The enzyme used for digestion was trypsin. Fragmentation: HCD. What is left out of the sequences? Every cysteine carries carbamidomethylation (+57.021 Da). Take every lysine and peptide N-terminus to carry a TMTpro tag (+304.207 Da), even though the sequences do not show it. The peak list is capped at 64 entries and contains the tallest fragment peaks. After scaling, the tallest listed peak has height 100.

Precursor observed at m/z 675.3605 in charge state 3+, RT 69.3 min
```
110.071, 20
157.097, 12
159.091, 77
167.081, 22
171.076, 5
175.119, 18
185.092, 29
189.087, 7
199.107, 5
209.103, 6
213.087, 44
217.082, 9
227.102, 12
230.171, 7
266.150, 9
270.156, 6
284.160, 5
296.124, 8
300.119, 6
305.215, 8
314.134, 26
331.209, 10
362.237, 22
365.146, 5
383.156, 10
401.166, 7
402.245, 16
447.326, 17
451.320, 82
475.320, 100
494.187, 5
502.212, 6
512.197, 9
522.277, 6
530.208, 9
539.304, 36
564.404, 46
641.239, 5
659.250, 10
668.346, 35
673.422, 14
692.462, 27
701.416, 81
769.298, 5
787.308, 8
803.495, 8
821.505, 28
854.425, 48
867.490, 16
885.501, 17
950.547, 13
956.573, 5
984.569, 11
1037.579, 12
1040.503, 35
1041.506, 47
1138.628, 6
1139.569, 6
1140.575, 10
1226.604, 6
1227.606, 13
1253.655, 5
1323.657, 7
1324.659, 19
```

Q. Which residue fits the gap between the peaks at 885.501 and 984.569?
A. Gap: 99.068 | Match: valine (V) | Residue mass: 99.068

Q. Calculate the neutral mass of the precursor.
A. Subtract 1.00728 from the m/z and multiply the result by 3: 2023.060 Da.

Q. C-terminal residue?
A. Arginine, symbol R.

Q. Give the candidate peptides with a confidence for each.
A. GLPEPSVWWEHAGVR (secure)

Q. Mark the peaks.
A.
mz,ion
110.071,imm H
157.097,int. GV
159.091,imm W
167.081,int. PS-H2O
175.119,y1
185.092,int. PS
199.107,int. PE-CO
209.103,int. HA
227.102,int. PE
266.150,int. PSV-H2O
270.156,y5++
284.160,int. PSV
296.124,int. EPS-H2O
305.215,whole tag
314.134,int. EPS
331.209,y3
362.237,b1
402.245,y4
447.326,a2
475.320,b2
522.277,y5-NH3
539.304,y5
668.346,y6
673.422,a4
701.416,b4
854.425,y7
867.490,b6-H2O
885.501,b6
956.573,a7
984.569,b7
1040.503,y8
1139.569,y9
1226.604,y10
1323.657,y11

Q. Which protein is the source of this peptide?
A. Inactive tyrosine-protein kinase 7 (PTK7, Q13308), residues 348 to 362.